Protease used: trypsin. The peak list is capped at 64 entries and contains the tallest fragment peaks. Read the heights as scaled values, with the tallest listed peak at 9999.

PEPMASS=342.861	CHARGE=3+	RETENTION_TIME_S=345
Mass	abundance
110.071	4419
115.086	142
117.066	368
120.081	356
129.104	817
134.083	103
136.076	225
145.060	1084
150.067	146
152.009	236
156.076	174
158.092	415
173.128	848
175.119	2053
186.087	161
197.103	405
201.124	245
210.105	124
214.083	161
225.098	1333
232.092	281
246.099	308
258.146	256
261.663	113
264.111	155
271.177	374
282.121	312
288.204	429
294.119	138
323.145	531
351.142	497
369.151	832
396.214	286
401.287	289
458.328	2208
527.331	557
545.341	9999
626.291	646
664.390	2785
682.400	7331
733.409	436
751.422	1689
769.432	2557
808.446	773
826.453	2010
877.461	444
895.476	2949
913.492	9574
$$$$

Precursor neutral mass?
That works out to 1025.561 Da: (m/z − 1.00728) × 3.

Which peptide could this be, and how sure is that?
ISGSHSGLIR (prob. 99%)

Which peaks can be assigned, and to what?
110.071 is imm. H, 117.066 is int SG-CO, 145.060 is int SG, 158.092 is y1-NH3+, 173.128 is a2+, 175.119 is y1+, 197.103 is int SH-CO, 201.124 is b2+, 214.083 is int SGS-H2O, 225.098 is int SH, 232.092 is int SGS, 258.146 is b3+, 264.111 is int GSH-H2O, 271.177 is y2-NH3+, 282.121 is int GSH, 288.204 is y2+, 369.151 is int SGSH, 401.287 is y3+, 527.331 is y5-H2O+, 545.341 is y5+, 626.291 is b7+, 664.390 is y6-H2O+, 682.400 is y6+, 751.422 is y7-H2O+, 769.432 is y7+, 808.446 is y8-H2O+, 826.453 is y8+, 895.476 is y9-H2O+, 913.492 is y9+

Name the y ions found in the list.
y1, y2, y3, y5, y6, y7, y8 and y9.